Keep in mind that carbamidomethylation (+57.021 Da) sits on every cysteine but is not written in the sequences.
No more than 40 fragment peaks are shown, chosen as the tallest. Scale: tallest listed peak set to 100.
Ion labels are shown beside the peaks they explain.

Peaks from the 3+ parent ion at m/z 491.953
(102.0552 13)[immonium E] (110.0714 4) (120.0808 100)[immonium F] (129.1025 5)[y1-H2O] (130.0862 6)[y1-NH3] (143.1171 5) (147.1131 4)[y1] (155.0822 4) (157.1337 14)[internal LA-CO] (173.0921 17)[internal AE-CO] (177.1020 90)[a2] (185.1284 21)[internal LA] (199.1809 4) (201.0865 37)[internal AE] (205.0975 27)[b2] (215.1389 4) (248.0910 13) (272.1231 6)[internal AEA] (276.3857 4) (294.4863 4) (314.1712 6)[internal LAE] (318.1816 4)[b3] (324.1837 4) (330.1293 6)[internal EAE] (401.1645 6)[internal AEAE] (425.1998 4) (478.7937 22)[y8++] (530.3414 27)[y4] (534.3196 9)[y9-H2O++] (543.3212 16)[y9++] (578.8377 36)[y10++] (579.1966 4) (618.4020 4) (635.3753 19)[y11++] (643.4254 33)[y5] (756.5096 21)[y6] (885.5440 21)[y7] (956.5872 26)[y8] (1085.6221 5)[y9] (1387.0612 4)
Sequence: GFLAEAELLNLRK, 0.99
Molecular formula: C67H112N18O19; Bonds covered: 9 of 12; Protein's organism: Homo sapiens; Precursor neutral mass: 1472.837 Da

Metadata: The sample material stems from Homo sapiens. Dissociation method: HCD.